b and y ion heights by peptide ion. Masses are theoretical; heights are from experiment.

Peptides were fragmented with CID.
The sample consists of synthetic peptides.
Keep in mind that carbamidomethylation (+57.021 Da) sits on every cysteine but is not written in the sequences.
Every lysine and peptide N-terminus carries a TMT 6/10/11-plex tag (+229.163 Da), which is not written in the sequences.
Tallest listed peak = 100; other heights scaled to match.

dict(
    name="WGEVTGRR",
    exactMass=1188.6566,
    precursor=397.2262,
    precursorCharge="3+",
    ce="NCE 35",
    mz=[175.119, 194.624, 245.148, 294.682, 359.204, 387.714, 416.250, 473.271, 489.289, 508.280, 588.358, 602.314, 701.382, 859.451],
    ab=[16, 2, 11, 100, 1, 1, 4, 16, 13, 28, 2, 70, 10, 1],
    assignment=["y1", "y3²⁺", "y4²⁺", "y5²⁺", "y6²⁺", "y7²⁺", "b1", "b2", "y4", "b7²⁺", "y5", "b3", "b4", "b6"]
)

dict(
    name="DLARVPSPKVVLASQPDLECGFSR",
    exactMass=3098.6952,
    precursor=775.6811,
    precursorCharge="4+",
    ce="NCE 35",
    mz=[345.197, 458.281, 466.241, 507.989, 540.743, 541.012, 578.706, 602.385, 626.271, 631.396, 674.082, 685.419, 706.433, 711.945, 740.348, 744.775, 755.314, 761.479, 782.470, 811.014, 825.484, 839.417, 867.556, 868.398, 878.828, 881.541, 903.074, 919.176, 946.590, 946.858, 975.868, 983.425, 1010.620, 1080.478, 1158.615, 1208.536, 1295.568],
    ab=[2, 1, 2, 1, 8, 12, 9, 7, 10, 15, 100, 1, 3, 2, 2, 11, 11, 2, 2, 3, 11, 1, 4, 14, 3, 1, 6, 2, 6, 7, 4, 5, 13, 37, 1, 1, 2],
    assignment=["b1", "b2", "y4", "b10³⁺", "y9²⁺", "b11³⁺", "b12³⁺", "b13³⁺", "y5", "b14³⁺", "b15³⁺", "b4", "b16³⁺", "b9²⁺", "y13²⁺", "b17³⁺", "y6", "b10²⁺", "b18³⁺", "b11²⁺", "b19³⁺", "y15²⁺", "b12²⁺", "y7", "b20³⁺", "b6", "b13²⁺", "y23³⁺", "b14²⁺", "b22³⁺", "b23³⁺", "y8", "b15²⁺", "y9", "y19²⁺", "y10", "y11"]
)

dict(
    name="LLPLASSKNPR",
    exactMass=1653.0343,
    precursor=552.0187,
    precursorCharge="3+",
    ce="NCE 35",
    mz=[175.119, 272.172, 343.254, 372.240, 386.215, 415.756, 456.338, 459.272, 494.790, 599.859, 634.921, 656.401, 666.475, 691.942, 737.512, 740.469, 743.473, 824.544, 830.505, 917.537, 988.574, 1198.711],
    ab=[2, 10, 27, 2, 3, 4, 50, 5, 8, 100, 22, 61, 14, 44, 7, 10, 1, 3, 4, 4, 3, 4],
    assignment=["y1", "y2", "b1", "y4²⁺", "y3", "y5²⁺", "b2", "y6²⁺", "y7²⁺", "y9²⁺", "b8²⁺", "y10²⁺", "b4", "b9²⁺", "b5", "b10²⁺", "y4", "b6", "y5", "y6", "y7", "y9"]
)

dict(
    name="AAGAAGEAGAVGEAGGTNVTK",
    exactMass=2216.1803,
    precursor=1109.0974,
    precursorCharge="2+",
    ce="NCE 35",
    mz=[372.244, 376.276, 429.266, 477.323, 500.303, 571.340, 576.392, 628.362, 690.435, 730.899, 757.404, 791.482, 795.420, 823.931, 828.441, 848.504, 885.463, 905.525, 923.479, 956.500, 958.997, 976.562, 1055.568, 1112.590, 1162.627, 1241.632, 1261.695, 1312.669, 1332.732, 1369.691, 1389.754, 1426.712, 1460.791, 1527.760, 1589.833, 1641.803, 1646.855, 1717.892, 1740.871, 1788.929, 1841.919, 1845.950, 1916.988],
    ab=[11, 16, 19, 25, 27, 28, 10, 18, 11, 3, 64, 8, 1, 1, 39, 14, 35, 47, 1, 66, 7, 62, 81, 5, 100, 42, 38, 22, 16, 9, 43, 4, 39, 5, 5, 8, 23, 13, 11, 3, 9, 10, 7],
    assignment=["b2", "y1", "b3", "y2", "b4", "b5", "y3", "b6", "y4", "y14²⁺", "b7", "y5", "y15²⁺", "y16²⁺", "b8", "y6", "b9", "y7", "y19²⁺", "b10", "y20²⁺", "y8", "b11", "b12", "y10", "b13", "y11", "b14", "y12", "b15", "y13", "b16", "y14", "b17", "y15", "b18", "y16", "y17", "b19", "y18", "b20", "y19", "y20"]
)

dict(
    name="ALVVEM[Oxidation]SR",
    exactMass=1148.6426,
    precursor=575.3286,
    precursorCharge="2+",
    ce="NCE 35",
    mz=[175.119, 262.151, 301.207, 319.152, 409.186, 414.291, 513.360, 538.229, 612.428, 637.297, 736.366, 741.471, 849.450, 888.506, 975.538],
    ab=[6, 7, 29, 1, 34, 31, 48, 7, 47, 21, 22, 100, 24, 15, 9],
    assignment=["y1", "y2", "b1", "y5²⁺", "y3", "b2", "b3", "y4", "b4", "y5", "y6", "b5", "y7", "b6", "b7"]
)

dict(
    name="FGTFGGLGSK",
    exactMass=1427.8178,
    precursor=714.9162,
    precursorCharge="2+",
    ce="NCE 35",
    mz=[376.276, 377.239, 434.260, 463.308, 520.329, 535.308, 633.413, 682.376, 690.435, 739.398, 747.456, 796.419, 894.525, 909.503, 966.525, 995.572, 1052.594, 1053.557],
    ab=[31, 42, 26, 29, 84, 55, 24, 42, 43, 30, 100, 36, 71, 44, 22, 24, 89, 67],
    assignment=["y1", "b1", "b2", "y2", "y3", "b3", "y4", "b4", "y5", "b5", "y6", "b6", "y7", "b7", "b8", "y8", "y9", "b9"]
)

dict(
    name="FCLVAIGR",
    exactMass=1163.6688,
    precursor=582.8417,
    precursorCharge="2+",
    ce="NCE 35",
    mz=[175.119, 232.140, 345.224, 377.239, 394.726, 416.262, 515.330, 537.269, 628.414, 650.353, 749.422, 788.445, 820.459, 933.543, 990.564],
    ab=[6, 7, 6, 35, 2, 17, 16, 38, 17, 40, 56, 99, 100, 48, 36],
    assignment=["y1", "y2", "y3", "b1", "y7²⁺", "y4", "y5", "b2", "y6", "b3", "b4", "y7", "b5", "b6", "b7"]
)